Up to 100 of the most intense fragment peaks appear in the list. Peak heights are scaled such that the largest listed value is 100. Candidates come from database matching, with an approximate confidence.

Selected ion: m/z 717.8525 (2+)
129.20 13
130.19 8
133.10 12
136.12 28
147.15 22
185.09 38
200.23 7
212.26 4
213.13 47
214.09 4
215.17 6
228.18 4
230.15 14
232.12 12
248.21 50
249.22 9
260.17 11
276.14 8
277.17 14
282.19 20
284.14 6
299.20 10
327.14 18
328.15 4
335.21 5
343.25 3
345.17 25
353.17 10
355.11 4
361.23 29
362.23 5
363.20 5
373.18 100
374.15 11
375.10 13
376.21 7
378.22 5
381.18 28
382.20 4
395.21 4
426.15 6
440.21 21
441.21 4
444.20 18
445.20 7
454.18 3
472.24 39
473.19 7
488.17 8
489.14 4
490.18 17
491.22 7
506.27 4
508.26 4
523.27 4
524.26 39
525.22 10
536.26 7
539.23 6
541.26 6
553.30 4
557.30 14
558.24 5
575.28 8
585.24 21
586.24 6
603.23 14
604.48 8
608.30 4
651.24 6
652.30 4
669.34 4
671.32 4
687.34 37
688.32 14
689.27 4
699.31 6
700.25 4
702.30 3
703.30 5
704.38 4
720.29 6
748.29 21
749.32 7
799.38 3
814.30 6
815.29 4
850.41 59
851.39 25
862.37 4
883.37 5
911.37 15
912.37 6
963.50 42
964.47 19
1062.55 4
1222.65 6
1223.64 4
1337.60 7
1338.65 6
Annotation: 136.12 imm. Y, 147.15 y1+, 185.09 a2+, 213.13 b2+, 230.15 y2-H2O+, 248.21 y2+, 343.25 y3-H2O+, 345.17 a3+, 355.11 b3-H2O+, 361.23 y3+, 362.23 y3+ iso1, 373.18 b3+, 374.15 b3+ iso1, 444.20 a4+, 454.18 b4-H2O+, 472.24 b4+, 473.19 b4+ iso1, 506.27 y4-H2O+, 524.26 y4+, 525.22 y4+ iso1, 557.30 a5+, 585.24 b5+, 586.24 b5+ iso1, 687.34 y5+, 688.32 y5+ iso1, 720.29 a6+, 748.29 b6+, 749.32 b6+ iso1, 850.41 y6+, 851.39 y6+ iso1, 883.37 a7+, 911.37 b7+, 912.37 b7+ iso1, 963.50 y7+, 964.47 y7+ iso1, 1062.55 y8+, 1222.65 y9+, 1223.64 y9+ iso1, 1337.60 y10+, 1338.65 y10+ iso1
Peptide call: PDC[Carbamidomethyl]VLYYYLTK
Assignment confidence: confident, 99%
Mods: carbamidomethylation on C3
Calculated monoisotopic mass: 1433.6901 Da
Precursor error: +0.2 ppm
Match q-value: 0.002
Protein's organism: Mus musculus
Neutral mass: 1433.690 Da
Termini: one end was not made by the enzyme
Order not fixed by the main ion series: none

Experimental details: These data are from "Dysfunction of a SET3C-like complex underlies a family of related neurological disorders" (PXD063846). This one is from Mus musculus. Digestion was done with trypsin. Fragmentation mode: HCD. Expect fragment mass errors of up to 0.5 m/z.